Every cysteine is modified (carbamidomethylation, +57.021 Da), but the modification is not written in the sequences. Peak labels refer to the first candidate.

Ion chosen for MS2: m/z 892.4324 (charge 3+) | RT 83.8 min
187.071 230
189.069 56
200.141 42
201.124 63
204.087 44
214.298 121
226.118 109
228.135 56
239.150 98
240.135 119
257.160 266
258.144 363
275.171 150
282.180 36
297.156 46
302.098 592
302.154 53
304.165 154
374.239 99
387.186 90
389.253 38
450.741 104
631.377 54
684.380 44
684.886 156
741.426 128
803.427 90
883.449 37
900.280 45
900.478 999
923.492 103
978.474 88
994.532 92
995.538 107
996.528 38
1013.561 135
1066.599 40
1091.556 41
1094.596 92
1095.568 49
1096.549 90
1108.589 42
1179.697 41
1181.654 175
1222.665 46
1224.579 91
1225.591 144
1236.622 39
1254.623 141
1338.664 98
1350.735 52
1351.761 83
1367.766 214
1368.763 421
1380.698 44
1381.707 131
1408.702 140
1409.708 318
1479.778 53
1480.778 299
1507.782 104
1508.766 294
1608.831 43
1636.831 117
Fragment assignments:
mz,ion
389.253,y3
631.377,y5
803.427,y7
900.478,y8
450.741,y8++
1013.561,y9
1181.654,y11
189.069,b2
302.154,b3
883.449,y8-NH3
996.528,y9-NH3
1066.599,y10-H2O
282.180,internal-PAL
302.098,internal-GDE
Top hit: GMLLNGMDVNYDGNPALPGDELLTR (confidence 90%)
Elemental formula: C114H183N31O39S2 | Error: +0.9 ppm | Cleavages seen: 8 of 24 | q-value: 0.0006 | Protein match: Uncharacterized protein (DPMN_064730, A0A9D4CCR3) | Residues: 194-218 | Species: Dreissena polymorpha

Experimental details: Sample from Dreissena polymorpha. Digest: trypsin. Instrument | Q Exactive HF.